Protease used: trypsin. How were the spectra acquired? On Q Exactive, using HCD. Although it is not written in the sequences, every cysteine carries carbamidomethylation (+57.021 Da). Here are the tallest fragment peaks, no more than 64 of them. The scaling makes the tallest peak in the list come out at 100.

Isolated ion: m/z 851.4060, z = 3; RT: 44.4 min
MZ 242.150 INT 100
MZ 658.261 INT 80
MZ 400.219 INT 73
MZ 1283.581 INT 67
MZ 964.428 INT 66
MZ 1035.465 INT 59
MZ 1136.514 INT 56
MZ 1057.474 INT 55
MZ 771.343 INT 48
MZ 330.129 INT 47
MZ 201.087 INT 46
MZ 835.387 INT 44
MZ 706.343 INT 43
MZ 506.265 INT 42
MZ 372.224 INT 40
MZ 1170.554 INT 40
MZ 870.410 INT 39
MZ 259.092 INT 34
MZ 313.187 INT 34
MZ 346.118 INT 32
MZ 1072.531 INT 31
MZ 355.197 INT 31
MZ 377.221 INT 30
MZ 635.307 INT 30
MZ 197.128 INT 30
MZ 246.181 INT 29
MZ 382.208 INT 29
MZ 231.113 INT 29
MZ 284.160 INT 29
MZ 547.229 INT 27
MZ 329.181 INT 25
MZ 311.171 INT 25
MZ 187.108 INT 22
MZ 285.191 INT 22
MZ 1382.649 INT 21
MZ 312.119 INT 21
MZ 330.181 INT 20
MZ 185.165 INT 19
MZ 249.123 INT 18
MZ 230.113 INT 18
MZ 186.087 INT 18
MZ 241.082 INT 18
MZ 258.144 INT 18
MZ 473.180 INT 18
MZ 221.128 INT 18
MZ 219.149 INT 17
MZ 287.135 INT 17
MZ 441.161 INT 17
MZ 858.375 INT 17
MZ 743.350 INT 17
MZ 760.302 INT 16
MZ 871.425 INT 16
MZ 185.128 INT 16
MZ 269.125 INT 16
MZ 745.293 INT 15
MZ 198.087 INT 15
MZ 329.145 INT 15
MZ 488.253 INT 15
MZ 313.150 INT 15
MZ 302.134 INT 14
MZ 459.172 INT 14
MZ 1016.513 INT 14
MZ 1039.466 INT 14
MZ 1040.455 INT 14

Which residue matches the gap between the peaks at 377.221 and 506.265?
A gap of 129.044 fits glutamate (E), residue mass 129.043.

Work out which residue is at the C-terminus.
Lysine (K).

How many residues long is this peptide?
The peptide has 25 residues.

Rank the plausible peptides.
GLAASPGSACGQIVFTAEEAEEMVK, probability 99%

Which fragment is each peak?
  242.150 b3
  400.219 b5
  1283.581 y11
  964.428 y8
  1035.465 y9
  1136.514 y10
  1057.474 b12
  330.129 internal AEE
  201.087 internal AE
  835.387 y7
  706.343 y6
  506.265 y4
  372.224 a5
  1170.554 b13
  259.092 internal EE
  313.187 b4
  346.118 internal CGQ
  377.221 y3
  635.307 y5
  246.181 y2
  382.208 b5-H2O
  231.113 internal FT-H2O
  285.191 a4
  1382.649 y12
  312.119 internal AEE-H2O
  249.123 internal FT
  230.113 internal AAS
  186.087 internal GQ
  241.082 internal EE-H2O
  473.180 internal PGSAC
  221.128 internal FT-CO
  185.128 internal LA
  329.145 internal SPGS
  488.253 y4-H2O
  313.150 internal ASPG
  302.134 internal TAE
  459.172 internal EEAE
  1039.466 b12-H2O
  1040.455 b12-NH3

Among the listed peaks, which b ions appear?
b3, b4, b5, b12 and b13.

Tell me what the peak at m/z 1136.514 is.
m/z 1136.514 corresponds to y10, i.e. the last 10 residues (TAEEAEEMVK), charge 1+.

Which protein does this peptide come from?
Pyruvate, phosphate dikinase (GKD85_04120, A0A3R6D8P8, Faecalibacterium prausnitzii), residues 402 to 426 (other genes whose proteins hold it: 17).